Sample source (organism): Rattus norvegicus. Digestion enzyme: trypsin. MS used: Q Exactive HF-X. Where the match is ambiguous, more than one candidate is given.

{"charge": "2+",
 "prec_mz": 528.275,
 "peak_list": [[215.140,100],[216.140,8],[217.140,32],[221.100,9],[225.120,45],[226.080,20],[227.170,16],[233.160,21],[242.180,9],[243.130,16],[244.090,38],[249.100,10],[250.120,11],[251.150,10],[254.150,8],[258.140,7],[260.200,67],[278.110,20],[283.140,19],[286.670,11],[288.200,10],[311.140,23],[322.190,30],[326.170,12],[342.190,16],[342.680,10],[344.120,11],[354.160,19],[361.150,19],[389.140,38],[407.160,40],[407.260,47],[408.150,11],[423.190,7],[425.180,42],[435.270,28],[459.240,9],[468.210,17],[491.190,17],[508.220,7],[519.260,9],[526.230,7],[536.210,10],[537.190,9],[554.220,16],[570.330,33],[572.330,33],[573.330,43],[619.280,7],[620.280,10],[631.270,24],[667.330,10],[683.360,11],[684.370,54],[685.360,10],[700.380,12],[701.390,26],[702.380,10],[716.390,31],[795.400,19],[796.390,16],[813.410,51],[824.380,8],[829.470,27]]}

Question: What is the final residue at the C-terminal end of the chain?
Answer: It is lysine (K).

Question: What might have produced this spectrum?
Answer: ELENYFIK (confident, 99%)

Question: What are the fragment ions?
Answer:
a2 215.140
y2 260.200
y5 684.370
y6 813.410
y3 407.260
b2-H2O 225.120
int. NYF 425.180
y4 570.330
b5-H2O 631.270
b3-H2O 354.160
y6-H2O 795.400
b4-H2O 468.210
int. ENYF 554.220
b2 243.130
y6-NH3 796.390
parent-H2O 2+ 519.260